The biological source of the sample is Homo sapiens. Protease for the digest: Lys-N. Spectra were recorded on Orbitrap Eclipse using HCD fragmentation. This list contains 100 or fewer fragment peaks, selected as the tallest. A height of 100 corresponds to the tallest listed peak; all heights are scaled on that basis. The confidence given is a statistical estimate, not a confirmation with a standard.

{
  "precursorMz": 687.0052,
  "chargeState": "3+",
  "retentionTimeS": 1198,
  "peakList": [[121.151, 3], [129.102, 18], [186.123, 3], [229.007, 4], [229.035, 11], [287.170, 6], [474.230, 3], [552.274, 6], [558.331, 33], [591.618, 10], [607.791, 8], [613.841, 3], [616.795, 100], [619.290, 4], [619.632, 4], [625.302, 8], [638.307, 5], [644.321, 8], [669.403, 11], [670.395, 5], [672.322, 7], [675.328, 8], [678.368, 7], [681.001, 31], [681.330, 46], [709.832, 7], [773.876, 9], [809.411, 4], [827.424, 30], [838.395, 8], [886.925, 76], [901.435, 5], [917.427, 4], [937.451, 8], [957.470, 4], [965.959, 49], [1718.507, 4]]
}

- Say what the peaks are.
  b2: 186.123
b3: 287.170
y9(2+): 474.230
y10(2+): 552.274
y16(3+): 591.618
y11-H2O(2+): 607.791
y11(2+): 616.795
y17(3+): 625.302
prec-H2O(3+): 681.001
prec-NH3(3+): 681.330
y13(2+): 709.832
y14(2+): 773.876
b8-H2O: 809.411
b8: 827.424
y15(2+): 838.395
y16(2+): 886.925
y17(2+): 937.451
y18(2+): 965.959

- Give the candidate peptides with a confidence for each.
  KGTPEKAN(+0.98)ERAGLREGSEE [near certain]